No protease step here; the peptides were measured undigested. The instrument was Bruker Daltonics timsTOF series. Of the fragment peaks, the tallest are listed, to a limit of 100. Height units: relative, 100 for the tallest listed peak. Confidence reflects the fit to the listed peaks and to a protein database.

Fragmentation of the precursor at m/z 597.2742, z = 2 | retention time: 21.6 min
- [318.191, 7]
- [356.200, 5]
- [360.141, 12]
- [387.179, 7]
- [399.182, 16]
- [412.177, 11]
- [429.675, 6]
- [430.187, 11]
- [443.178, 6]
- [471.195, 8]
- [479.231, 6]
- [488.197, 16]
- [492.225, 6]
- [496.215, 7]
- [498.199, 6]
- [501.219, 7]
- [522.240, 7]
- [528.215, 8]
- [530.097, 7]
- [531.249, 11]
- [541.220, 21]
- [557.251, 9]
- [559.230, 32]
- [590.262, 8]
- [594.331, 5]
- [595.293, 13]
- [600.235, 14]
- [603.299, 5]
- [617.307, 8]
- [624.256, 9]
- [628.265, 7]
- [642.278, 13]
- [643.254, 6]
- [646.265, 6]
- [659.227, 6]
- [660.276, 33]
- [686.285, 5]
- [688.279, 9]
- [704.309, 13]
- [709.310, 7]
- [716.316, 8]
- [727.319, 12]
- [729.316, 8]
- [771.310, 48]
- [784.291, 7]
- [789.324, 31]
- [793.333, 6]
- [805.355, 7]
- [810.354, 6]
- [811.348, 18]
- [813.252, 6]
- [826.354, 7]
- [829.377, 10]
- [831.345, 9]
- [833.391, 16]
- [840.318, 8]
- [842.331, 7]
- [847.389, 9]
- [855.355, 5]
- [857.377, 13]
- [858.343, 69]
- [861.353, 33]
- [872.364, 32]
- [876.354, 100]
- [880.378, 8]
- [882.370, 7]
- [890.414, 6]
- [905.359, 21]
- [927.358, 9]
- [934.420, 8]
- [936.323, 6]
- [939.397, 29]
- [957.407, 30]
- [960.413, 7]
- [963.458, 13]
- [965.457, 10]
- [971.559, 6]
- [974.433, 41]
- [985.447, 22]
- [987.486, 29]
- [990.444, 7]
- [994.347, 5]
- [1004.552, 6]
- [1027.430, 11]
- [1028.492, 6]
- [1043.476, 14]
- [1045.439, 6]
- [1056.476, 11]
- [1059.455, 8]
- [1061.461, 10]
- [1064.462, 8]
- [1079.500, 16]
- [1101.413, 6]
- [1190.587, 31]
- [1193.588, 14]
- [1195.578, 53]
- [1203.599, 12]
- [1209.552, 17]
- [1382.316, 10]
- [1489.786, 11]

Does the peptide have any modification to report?
None to report.

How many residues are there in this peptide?
Peptide length = 11 residues.

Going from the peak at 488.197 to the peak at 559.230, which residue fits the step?
The interval measures 71.033 and matches alanine (A), residue mass 71.037.

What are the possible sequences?
TEEQATESVSL
Probability: 99%

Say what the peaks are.
963.458 → y9
360.141 → b3
488.197 → b4
559.230 → b5
660.276 → b6
789.324 → b7
876.354 → b8
617.307 → y6-H2O
541.220 → b5-H2O
642.278 → b6-H2O
643.254 → b6-NH3
771.310 → b7-H2O
858.343 → b8-H2O
957.407 → b9-H2O
1045.439 → b10-NH3
430.187 → int EQAT

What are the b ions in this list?
b3, b4, b5, b6, b7 and b8.

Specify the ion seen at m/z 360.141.
m/z 360.141: b3, the first 3 residues (TEE), charge 1+.

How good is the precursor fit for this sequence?
The calculated m/z equals 597.2802; accordingly, the error equals -10.1 ppm.